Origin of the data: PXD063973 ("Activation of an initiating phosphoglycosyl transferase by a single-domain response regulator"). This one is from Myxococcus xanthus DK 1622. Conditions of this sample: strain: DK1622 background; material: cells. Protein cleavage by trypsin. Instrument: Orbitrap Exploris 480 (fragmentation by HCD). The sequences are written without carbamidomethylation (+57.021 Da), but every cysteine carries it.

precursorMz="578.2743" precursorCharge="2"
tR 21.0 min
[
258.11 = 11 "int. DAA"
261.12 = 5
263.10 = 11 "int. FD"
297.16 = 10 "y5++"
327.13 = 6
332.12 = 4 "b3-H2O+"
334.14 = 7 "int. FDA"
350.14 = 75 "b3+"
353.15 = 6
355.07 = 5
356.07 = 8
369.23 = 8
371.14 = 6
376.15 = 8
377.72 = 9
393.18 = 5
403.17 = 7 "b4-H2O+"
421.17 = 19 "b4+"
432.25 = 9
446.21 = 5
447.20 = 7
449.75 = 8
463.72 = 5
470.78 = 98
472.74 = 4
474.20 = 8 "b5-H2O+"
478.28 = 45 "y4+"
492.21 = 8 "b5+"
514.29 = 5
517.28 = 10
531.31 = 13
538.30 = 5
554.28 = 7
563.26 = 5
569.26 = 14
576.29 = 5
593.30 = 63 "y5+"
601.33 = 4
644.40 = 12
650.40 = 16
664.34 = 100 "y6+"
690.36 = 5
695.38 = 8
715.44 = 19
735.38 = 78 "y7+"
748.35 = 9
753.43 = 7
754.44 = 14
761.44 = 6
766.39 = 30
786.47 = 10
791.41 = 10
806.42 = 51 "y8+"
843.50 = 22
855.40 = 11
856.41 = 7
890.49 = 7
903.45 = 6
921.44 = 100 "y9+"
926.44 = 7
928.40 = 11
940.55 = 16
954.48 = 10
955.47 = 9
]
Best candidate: SFDAAAN[Deamidated]GFVR [99%]
Mods: deamidation on N7; Calculated mass: 1154.5356 Da; Explained intensity: 54%; Bond coverage: 6 of 10; Source protein: Polyketide synthase (MXAN_4528, Q1D3S7); Protein positions: 262-272